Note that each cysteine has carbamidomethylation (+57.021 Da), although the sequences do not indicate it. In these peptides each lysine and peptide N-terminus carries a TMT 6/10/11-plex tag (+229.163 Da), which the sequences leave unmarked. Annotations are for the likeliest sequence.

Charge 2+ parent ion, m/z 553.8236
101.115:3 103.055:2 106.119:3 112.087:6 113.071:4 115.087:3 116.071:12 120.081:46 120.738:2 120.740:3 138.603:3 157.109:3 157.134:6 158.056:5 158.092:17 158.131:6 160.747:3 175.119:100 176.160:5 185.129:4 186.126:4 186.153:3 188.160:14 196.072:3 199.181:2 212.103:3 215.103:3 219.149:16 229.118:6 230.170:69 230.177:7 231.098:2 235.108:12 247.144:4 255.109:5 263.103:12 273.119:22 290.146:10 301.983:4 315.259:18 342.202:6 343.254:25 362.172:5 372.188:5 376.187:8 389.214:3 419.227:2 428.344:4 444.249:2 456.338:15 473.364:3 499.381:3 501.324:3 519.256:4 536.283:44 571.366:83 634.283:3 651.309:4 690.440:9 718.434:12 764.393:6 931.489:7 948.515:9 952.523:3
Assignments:
- y1 +R, 175.119
- y2 +D, 290.146
- y3 +V, 389.214
- y4 +F, 536.283
- y5 +D, 651.309
- y6 +L, 764.393
- b1 +L, 343.254
- b2 +L, 456.338
- b3 +D, 571.366
- b4 +F, 718.434
- y1-H2O, 157.109
- y1-NH3, 158.092
- y2-NH3, 273.119
- y3-NH3, 372.188
- y4-NH3, 519.256
- y5-NH3, 634.283
- a1, 315.259
- a2, 428.344
- a4, 690.440
- int VD, 215.103
- int FV-CO, 219.149
- int LD, 229.118
- int DF-CO, 235.108
- int FV, 247.144
- int DF, 263.103
- int DFV, 362.172
- int LDF, 376.187
- Imm-R-NH3, 112.087
- Imm-F, 120.081
- whole tag, 230.170
Peptide call: LLDFVDR
Probability: 99%
Modifications: only the fixed ones; Error: -0.7 ppm; Source protein: ATP-dependent RNA helicase vasa (vas, P09052); Measured neutral mass: 1105.633 Da; Order not fixed by the main ion series: none

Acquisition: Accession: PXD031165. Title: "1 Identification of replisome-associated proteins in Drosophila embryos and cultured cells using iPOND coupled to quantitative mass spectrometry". In terms of species, the sample is from Drosophila melanogaster. Experimental condition: material: whole embryos; time: 3-5 h after egg laying (post-MZT); extract: iPOND streptavidin pull-down of EdU-labelled nascent chromatin; multiplexed conditions: EdU pulse and thymidine chase replicates. Cleavage enzyme: trypsin. Peptides were fragmented with HCD.